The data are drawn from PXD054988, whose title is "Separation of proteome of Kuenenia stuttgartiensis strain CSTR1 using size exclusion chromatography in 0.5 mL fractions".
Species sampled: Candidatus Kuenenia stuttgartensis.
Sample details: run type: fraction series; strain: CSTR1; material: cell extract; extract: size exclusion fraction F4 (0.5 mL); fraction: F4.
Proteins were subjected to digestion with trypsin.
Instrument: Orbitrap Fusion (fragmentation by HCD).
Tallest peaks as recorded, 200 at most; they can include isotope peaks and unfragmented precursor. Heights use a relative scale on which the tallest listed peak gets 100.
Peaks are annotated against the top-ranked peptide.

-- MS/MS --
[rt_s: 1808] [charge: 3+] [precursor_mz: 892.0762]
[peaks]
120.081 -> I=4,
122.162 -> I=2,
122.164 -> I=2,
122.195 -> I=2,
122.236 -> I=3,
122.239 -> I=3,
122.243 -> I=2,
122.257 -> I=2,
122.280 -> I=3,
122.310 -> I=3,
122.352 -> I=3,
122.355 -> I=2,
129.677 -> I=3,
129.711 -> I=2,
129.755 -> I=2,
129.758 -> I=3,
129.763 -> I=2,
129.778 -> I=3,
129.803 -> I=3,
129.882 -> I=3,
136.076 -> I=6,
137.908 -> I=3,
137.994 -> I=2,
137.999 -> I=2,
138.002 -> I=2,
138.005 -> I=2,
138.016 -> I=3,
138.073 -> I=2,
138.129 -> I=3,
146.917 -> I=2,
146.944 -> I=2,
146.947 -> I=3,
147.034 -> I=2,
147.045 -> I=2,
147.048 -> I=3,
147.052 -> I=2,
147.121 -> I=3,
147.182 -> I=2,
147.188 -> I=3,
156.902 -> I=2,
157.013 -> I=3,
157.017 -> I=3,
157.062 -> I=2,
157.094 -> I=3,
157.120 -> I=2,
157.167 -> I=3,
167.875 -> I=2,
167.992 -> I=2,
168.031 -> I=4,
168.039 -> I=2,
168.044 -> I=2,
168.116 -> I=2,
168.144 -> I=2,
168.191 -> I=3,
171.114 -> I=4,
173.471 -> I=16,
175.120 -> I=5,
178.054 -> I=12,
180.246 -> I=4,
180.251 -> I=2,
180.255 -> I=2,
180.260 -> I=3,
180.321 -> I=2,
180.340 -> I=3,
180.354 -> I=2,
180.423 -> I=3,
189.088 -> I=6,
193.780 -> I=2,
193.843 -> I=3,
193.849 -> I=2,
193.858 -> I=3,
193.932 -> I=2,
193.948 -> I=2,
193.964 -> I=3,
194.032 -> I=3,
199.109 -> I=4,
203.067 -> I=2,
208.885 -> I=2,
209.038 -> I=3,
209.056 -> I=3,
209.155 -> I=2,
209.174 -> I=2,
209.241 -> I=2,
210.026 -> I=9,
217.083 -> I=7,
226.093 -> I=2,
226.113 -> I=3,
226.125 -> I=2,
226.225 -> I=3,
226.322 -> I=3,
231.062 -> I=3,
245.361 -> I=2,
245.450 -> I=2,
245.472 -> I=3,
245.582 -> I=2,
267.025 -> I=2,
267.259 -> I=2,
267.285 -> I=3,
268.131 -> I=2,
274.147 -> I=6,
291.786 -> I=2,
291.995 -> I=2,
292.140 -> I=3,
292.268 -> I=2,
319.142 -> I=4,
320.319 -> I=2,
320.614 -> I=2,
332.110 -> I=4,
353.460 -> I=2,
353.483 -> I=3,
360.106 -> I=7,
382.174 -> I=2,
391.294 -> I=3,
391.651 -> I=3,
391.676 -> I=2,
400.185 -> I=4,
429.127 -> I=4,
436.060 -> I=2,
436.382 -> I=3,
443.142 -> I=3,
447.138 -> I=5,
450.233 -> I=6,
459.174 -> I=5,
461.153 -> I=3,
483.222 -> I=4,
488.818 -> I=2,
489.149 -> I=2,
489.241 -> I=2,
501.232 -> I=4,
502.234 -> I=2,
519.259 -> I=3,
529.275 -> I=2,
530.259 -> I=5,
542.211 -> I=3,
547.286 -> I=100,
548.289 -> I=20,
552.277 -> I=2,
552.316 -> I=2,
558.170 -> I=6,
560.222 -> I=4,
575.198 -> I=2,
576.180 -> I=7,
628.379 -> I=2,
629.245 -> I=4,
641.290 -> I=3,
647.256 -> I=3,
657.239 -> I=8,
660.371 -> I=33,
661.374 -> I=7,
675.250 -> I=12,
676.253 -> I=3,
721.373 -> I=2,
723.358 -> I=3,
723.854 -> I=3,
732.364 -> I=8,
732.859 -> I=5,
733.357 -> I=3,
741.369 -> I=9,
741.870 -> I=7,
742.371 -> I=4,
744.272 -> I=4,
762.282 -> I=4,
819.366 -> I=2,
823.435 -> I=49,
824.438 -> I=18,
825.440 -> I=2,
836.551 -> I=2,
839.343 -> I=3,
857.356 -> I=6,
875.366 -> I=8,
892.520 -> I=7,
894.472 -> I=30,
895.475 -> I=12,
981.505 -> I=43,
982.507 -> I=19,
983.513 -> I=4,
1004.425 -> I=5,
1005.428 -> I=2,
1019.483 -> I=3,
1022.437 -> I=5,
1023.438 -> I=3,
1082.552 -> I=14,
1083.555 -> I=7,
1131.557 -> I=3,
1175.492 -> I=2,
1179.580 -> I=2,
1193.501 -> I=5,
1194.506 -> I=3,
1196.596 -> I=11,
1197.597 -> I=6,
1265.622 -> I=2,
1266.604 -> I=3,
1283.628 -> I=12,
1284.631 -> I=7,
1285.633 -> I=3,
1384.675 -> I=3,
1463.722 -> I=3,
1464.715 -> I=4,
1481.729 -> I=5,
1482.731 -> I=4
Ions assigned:
| m/z | ion |
|---|---|
| 175.120 | y1 +R |
| 450.233 | y4 +SST |
| 547.286 | y5 +P |
| 274.147 | y5²⁺ |
| 660.371 | y6 +L |
| 823.435 | y7 +Y |
| 894.472 | y8 +A |
| 981.505 | y9 +S |
| 1082.552 | y10 +T |
| 1196.596 | y11 +N |
| 1283.628 | y12 +S |
| 1384.675 | y13 +T |
| 1481.729 | y14 +P |
| 741.369 | y14²⁺ |
| 217.083 | b2 +DT |
| 332.110 | b3 +N[Deamidated] |
| 447.138 | b4 +D |
| 576.180 | b5 +E |
| 675.250 | b6 +V |
| 762.282 | b7 +S |
| 875.366 | b8 +L |
| 1022.437 | b9 +F |
| 1193.501 | b11 +GN |
| 529.275 | y5-H2O |
| 530.259 | y5-NH3 |
| 1179.580 | y11-NH3 |
| 1265.622 | y12-H2O |
| 1266.604 | y12-NH3 |
| 1463.722 | y14-H2O |
| 1464.715 | y14-NH3 |
| 732.364 | y14-H2O²⁺ |
| 429.127 | b4-H2O |
| 558.170 | b5-H2O |
| 657.239 | b6-H2O |
| 744.272 | b7-H2O |
| 857.356 | b8-H2O |
| 1004.425 | b9-H2O |
| 1175.492 | b11-H2O |
| 189.088 | a2 |
| 647.256 | a6 |
| 171.114 | int(PT-CO) |
| 199.109 | int(PT) |
| 203.067 | int(N[Deamidated]D-CO) |
| 231.062 | int(N[Deamidated]D) |
| 319.142 | int(FGN) |
| 360.106 | int(N[Deamidated]DE) |
| 400.185 | int(NPTS) |
| 459.174 | int(N[Deamidated]DEV) |
| 461.153 | int(TN[Deamidated]DE) |
| 501.232 | int(PTSNT) |
| 120.081 | F immonium |
| 136.076 | Y immonium |
| 502.234 | int(PTSNT) M+1 |
| 548.289 | y5 M+1 |
| 661.374 | y6 M+1 |
| 676.253 | b6 M+1 |
| 732.859 | y14-H2O²⁺ M+1 |
| 733.357 | y14-H2O²⁺ M+2 |
| 741.870 | y14²⁺ M+1 |
| 742.371 | y14²⁺ M+2 |
| 824.438 | y7 M+1 |
| 825.440 | y7 M+2 |
| 895.475 | y8 M+1 |
| 982.507 | y9 M+1 |
| 983.513 | y9 M+2 |
| 1005.428 | b9-H2O M+1 |
| 1023.438 | b9 M+1 |
| 1083.555 | y10 M+1 |
| 1194.506 | b11 M+1 |
| 1197.597 | y11 M+1 |
| 1284.631 | y12 M+1 |
| 1285.633 | y12 M+2 |
| 1482.731 | y14 M+1 |
Putative IDs:
  DTN[Deamidated]DEVSLFGNPTSNTSAYLPSSTR (0.99)
Mods: deamidation on N3 | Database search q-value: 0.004 | Protein: S-layer protein (KsCSTR_09970, A0A6G7GLF5) | Protein positions: 394-418 | Species: Kuenenia stuttgartiensis | Measured neutral mass: 2673.207 Da